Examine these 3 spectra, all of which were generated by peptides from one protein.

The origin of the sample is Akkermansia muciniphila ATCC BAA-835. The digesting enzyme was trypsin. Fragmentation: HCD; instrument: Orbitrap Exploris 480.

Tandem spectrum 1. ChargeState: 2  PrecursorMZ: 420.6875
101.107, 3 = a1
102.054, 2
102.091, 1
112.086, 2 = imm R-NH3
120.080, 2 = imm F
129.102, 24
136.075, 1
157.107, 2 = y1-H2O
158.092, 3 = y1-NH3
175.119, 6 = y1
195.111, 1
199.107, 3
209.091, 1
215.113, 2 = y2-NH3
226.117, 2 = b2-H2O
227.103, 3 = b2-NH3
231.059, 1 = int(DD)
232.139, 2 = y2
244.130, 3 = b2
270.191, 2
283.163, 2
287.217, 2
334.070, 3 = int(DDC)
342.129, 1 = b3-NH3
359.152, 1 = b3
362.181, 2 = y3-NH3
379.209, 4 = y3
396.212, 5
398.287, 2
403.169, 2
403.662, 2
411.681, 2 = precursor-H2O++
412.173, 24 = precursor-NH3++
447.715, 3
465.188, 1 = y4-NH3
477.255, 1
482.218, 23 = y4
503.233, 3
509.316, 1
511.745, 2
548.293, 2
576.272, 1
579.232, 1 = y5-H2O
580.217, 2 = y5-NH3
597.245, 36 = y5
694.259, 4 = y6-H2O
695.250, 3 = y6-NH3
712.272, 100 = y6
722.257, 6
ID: KDDCFGR, confident, 99%

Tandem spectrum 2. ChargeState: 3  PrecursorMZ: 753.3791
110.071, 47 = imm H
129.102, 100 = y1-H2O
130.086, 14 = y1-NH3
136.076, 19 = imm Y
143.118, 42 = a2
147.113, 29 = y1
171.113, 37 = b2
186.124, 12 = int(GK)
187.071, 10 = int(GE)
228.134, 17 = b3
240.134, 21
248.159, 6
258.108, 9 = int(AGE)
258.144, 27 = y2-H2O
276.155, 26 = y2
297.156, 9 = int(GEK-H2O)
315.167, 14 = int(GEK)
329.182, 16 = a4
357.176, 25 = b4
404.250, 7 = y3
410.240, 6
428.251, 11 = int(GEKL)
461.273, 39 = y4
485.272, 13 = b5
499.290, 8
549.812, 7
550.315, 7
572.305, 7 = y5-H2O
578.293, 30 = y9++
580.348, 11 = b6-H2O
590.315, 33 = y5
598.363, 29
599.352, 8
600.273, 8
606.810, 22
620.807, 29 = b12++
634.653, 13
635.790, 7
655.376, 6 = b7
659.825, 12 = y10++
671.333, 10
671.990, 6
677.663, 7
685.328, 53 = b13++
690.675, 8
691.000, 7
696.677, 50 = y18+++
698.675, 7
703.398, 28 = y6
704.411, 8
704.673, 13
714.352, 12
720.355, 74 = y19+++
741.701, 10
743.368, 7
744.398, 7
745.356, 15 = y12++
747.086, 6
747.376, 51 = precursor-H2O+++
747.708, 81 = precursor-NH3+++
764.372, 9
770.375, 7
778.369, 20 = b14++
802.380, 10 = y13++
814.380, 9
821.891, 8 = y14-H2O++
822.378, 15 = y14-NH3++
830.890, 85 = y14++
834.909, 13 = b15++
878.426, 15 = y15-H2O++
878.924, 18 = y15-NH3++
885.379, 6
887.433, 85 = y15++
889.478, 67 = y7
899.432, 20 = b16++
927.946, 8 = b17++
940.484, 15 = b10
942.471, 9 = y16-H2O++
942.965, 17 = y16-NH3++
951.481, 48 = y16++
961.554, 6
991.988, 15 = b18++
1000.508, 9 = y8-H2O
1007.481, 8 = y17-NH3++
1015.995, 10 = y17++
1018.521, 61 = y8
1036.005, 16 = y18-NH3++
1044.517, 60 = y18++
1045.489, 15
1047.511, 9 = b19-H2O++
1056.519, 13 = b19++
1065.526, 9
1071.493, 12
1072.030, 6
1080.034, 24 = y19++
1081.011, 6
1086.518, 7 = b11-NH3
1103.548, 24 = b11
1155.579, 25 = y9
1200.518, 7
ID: VAGEKLGNGNYHEWIEGKEK, confident, 99%

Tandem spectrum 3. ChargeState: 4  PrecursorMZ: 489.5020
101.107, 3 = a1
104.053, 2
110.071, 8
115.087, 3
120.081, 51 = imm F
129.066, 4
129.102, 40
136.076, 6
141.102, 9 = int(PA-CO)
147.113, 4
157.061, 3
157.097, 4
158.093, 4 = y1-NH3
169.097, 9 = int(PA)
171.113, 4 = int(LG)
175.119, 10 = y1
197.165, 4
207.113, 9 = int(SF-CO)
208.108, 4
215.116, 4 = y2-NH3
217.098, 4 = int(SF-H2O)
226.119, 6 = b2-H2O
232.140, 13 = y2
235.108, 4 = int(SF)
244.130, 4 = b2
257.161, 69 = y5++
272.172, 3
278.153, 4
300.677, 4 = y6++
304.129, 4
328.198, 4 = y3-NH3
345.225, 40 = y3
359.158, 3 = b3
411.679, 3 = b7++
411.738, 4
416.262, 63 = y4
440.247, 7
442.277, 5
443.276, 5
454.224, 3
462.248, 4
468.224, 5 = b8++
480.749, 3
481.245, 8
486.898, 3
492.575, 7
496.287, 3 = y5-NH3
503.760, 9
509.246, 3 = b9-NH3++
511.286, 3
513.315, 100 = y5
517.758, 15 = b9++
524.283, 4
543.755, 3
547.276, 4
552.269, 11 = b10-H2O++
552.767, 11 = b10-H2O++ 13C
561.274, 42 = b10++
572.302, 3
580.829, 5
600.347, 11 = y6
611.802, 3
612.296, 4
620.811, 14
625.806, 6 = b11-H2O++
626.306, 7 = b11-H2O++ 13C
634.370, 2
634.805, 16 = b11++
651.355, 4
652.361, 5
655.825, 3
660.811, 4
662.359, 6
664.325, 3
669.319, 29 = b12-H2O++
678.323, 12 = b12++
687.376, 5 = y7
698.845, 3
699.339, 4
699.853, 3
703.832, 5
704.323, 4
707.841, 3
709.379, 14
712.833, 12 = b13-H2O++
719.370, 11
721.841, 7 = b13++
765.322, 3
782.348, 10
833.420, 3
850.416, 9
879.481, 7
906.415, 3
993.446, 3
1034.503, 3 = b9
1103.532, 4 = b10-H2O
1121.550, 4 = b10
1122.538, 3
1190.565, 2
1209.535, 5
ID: KDDCFGRLVSFSSPALGR, confident, 99%

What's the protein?
Glycosyl hydrolase family 109 protein 1 (Amuc_0017, B2UL75).

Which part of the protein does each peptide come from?
KDDCFGR (281-287), KDDCFGRLVSFSSPALGR (281-298), VAGEKLGNGNYHEWIEGKEK (367-386).

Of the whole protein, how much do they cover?
The peptides cover 38 of the 481 residues, i.e. 8%.